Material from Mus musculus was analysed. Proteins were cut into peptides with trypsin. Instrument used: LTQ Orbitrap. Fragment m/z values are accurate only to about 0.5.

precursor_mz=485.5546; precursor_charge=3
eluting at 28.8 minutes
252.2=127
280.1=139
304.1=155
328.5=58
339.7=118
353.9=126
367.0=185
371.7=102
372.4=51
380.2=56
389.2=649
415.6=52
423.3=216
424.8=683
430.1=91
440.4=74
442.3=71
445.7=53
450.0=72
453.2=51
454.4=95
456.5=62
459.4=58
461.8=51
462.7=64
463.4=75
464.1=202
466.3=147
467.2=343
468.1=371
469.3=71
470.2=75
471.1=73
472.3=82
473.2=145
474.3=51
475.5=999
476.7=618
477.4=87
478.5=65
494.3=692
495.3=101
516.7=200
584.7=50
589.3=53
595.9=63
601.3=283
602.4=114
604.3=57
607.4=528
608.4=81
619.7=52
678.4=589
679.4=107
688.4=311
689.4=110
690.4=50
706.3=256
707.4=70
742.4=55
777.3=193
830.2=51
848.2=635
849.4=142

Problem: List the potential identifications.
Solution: {"TQEAM[Oxidation]EAALAM[Oxidation]EK": "99%"}

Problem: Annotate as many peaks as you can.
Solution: y4 (494.3); b8++ (424.8); b7++ (389.2); y6 (678.4); y5 (607.4); b6 (706.3); y3 (423.3); b10++ (516.7); b7 (777.3); b6++ (353.9); y6++ (339.7); y6 iso1 (679.4); y4 iso1 (495.3); b4 (430.1); b9-H2O++ (472.3); y5 iso1 (608.4); b6 iso1 (707.4)

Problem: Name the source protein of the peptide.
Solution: Ferritin light chain 1 (Ftl1, P29391), residues 93 to 105 (shared; other genes: 5).

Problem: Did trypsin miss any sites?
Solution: Missed cleavages: none.

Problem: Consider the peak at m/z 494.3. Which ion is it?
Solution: The peak at m/z 494.3 is the ion y4, which here means the last 4 residues (AMEK), charge 1+.

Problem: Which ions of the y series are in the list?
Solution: y3, y4, y5 and y6.